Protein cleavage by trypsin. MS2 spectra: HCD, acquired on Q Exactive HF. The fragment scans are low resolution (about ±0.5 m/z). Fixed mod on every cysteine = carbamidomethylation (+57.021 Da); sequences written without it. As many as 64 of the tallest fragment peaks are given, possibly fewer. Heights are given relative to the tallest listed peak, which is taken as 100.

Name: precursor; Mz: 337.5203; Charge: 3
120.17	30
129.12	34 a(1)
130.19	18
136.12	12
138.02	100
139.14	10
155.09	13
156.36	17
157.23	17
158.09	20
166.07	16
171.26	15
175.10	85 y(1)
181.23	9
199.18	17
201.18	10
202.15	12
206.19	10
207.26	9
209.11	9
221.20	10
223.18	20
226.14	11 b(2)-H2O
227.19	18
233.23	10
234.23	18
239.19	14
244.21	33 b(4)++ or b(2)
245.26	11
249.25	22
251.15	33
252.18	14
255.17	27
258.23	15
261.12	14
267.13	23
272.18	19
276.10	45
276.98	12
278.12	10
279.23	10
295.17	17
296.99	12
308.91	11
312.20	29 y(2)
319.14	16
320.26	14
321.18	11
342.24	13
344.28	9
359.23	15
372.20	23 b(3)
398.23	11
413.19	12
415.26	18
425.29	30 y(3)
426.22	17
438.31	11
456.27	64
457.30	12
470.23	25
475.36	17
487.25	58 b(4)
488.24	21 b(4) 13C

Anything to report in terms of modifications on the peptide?
None to report.

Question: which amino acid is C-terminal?
Arginine, i.e. R.

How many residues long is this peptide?
It contains 8 residues.

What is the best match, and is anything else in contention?
RSQDVLHR (0.99)

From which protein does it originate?
Protein MON2 homolog (MON2, Q7Z3U7), residues 1614 to 1621.

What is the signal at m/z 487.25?
Peak m/z 487.25 -> b(4): the first 4 residues (RSQD), charge 1+.